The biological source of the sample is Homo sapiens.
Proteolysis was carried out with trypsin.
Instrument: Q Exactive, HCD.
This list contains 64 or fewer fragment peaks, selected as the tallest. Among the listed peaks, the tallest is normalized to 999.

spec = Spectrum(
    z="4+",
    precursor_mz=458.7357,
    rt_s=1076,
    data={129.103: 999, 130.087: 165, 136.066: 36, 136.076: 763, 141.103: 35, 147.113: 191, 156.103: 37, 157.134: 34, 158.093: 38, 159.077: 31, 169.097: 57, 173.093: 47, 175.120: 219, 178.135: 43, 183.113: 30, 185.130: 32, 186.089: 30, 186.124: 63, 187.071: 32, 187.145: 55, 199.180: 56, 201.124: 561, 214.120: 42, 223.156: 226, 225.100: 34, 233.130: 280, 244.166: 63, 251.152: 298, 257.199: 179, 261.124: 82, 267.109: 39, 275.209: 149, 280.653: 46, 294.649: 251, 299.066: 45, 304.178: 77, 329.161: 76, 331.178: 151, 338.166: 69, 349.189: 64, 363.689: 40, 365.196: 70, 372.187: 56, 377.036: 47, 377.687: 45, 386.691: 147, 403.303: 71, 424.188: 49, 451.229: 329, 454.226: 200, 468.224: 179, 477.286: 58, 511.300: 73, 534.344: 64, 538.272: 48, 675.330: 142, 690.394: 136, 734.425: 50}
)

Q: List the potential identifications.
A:
* HLAEHSPYYEAMKKK: 0.99

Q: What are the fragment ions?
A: {"129.103": "y_1-H2O", "136.076": "immonium Y", "451.229": "b_4", "251.152": "b_2", "233.130": "internal PY-CO", "294.649": "b_5^2+", "223.156": "a_2", "147.113": "y_1", "257.199": "y_2-H2O", "468.224": "b_8^2+", "130.087": "y_1-NH3", "275.209": "y_2", "386.691": "b_7^2+", "261.124": "internal PY", "304.178": "b_3-H2O", "329.161": "b_6-H2O^2+", "403.303": "y_3", "338.166": "b_6^2+", "534.344": "y_4", "734.425": "y_6", "424.188": "internal PYY", "377.687": "b_7-H2O^2+", "267.109": "internal EH", "157.134": "internal LA-CO", "225.100": "internal HS", "185.130": "internal LA"}

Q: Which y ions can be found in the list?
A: y1, y2, y3, y4 and y6.